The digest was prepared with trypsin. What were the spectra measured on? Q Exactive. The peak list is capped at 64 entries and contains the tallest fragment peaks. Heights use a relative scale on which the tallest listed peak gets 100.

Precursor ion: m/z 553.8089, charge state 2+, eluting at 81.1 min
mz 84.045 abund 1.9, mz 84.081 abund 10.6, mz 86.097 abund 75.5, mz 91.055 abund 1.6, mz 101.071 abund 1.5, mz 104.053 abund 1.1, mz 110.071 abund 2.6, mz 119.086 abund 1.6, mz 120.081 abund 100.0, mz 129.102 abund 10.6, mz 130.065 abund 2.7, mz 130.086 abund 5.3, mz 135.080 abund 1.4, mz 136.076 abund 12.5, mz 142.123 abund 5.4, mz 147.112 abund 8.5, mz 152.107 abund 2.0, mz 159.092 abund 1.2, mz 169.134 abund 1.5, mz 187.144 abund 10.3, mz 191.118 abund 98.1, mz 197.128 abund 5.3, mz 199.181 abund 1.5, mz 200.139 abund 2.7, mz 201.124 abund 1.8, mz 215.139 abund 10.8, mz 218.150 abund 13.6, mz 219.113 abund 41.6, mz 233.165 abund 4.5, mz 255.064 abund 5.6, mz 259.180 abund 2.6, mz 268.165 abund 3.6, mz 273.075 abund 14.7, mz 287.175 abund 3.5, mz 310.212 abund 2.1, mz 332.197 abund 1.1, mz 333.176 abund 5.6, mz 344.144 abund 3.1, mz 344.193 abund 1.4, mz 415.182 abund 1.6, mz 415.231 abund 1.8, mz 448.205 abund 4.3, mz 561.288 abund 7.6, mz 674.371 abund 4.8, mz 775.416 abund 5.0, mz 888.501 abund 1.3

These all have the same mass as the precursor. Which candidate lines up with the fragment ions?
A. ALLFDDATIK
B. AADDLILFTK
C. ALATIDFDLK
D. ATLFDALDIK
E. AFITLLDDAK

E.

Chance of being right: 0.99
Peaks accounted for: 120.081: Imm-F; 191.118: a_2; 86.097: Imm-L/I; 219.113: b_2; 218.150: y_2; 215.139: internal-IT; 84.081: Imm-K-NH3; 129.102: y_1-H2O; 187.144: internal-IT-CO; 147.112: y_1; 561.288: y_5; 333.176: y_3; 197.128: internal-IT-H2O; 130.086: y_1-NH3; 775.416: y_7; 674.371: y_6; 448.205: y_4; 344.144: internal-LDD; 200.139: y_2-H2O; 201.124: y_2-NH3; 415.231: b_4-H2O; 415.182: internal-LDDA; 888.501: y_8; 332.197: b_3